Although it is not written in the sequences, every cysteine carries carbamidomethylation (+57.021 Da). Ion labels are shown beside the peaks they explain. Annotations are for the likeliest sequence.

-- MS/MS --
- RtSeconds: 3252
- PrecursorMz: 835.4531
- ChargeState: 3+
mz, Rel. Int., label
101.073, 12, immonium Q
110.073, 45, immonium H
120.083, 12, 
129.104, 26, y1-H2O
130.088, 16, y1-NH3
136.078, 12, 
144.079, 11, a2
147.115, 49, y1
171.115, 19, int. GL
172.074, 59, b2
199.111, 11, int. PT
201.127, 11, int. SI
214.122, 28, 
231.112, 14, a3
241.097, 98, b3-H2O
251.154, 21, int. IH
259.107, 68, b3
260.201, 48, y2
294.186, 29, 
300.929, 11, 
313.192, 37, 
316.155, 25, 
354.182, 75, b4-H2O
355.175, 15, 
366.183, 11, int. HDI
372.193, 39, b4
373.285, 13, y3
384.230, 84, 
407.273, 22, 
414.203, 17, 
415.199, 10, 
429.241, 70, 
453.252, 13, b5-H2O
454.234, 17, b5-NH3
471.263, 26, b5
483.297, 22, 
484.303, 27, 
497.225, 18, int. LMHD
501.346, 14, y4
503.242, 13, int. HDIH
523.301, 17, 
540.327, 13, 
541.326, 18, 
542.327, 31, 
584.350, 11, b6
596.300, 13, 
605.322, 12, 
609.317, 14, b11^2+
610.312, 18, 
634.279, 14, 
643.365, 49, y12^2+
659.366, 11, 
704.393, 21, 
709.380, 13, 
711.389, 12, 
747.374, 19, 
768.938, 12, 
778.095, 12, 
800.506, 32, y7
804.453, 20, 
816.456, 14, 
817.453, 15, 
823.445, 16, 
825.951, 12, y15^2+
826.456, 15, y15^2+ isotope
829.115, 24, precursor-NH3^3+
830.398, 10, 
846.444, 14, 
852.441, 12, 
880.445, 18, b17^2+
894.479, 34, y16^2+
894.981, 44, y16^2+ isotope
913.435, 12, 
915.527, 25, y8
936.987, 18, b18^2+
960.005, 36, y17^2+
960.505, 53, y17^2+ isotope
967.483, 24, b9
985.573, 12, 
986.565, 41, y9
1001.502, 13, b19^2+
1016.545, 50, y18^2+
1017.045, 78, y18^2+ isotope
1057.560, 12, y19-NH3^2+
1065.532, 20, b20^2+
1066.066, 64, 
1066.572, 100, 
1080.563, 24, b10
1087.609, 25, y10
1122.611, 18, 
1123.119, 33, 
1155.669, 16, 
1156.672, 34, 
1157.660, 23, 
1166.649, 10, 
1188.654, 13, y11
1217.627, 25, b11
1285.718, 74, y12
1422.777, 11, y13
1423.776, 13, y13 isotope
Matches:
1. NGSIVLMHDIHPTTADGLEQILK at M+2 [almost certain]
Elemental formula: C109H180N30O35S
Monoisotopic mass: 2501.2948 Da
Matched intensity: 59%
Cleavages seen: 21 of 22
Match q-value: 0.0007
Measured neutral mass: 2503.337 Da (M+2 peak)
Residues whose order the peaks leave open: N1-G2

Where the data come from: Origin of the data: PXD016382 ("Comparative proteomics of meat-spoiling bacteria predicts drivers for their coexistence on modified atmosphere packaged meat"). Experimental condition: material: bacterial cells; medium: meat simulation medium; time: exponential growth phase. Proteins were proteolysed with trypsin. Tandem mass spectra were obtained on Q Exactive HF-X by means of HCD fragmentation.